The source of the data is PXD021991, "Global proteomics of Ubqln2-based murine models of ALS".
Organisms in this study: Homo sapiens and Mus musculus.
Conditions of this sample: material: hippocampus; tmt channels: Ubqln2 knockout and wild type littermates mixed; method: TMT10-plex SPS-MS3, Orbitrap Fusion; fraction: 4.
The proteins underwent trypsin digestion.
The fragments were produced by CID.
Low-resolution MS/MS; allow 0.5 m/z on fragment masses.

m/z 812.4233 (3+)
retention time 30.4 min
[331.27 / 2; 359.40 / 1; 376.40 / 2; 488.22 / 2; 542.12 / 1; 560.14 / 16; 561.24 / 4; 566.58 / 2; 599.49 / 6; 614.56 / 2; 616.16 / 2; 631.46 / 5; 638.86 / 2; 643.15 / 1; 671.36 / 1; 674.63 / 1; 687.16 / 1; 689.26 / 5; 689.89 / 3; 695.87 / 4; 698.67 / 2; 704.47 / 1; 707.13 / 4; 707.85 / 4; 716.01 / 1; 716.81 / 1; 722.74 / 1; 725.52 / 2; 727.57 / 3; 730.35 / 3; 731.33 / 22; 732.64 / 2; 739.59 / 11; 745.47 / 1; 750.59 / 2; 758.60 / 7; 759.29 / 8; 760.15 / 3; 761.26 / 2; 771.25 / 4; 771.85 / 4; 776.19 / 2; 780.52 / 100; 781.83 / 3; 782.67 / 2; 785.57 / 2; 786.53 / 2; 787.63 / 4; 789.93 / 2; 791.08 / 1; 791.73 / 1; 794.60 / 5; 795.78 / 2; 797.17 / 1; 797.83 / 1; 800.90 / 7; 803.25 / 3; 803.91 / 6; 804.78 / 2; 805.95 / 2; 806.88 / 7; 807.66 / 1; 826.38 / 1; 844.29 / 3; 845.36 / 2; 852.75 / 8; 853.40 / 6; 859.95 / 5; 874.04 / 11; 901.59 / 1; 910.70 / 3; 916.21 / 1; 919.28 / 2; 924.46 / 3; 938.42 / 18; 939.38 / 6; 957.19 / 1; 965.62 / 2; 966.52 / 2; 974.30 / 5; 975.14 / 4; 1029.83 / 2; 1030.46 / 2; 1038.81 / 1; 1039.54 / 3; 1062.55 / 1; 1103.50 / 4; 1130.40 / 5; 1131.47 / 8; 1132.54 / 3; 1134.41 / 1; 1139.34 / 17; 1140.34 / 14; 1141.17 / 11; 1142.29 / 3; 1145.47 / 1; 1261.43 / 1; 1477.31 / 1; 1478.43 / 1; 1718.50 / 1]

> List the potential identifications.
  (tmt)-EEQDNEANK(tmt)TEEPSK(tmt)	99%

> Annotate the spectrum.
488.22,b2
560.14,y3
561.24,y3 iso1
689.26,y4
695.87,y8^2+
731.33,y9^2+ or b4
852.75,y11^2+
874.04,b11^2+
910.70,y12^2+
919.28,y6
938.42,b12^2+
974.30,b6
975.14,b6 iso1

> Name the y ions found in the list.
y3, y4, y6, y8, y11 and y12.

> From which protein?
Broad substrate specificity ATP-binding cassette transporter ABCG2 (Abcg2, Q7TMS5, Mus musculus), residues 309 to 323.

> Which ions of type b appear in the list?
b2, b6, b11 and b12.

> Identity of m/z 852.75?
The m/z 852.75 peak is y11^2+, meaning the last 11 residues (NEANKTEEPSK), charge 2+.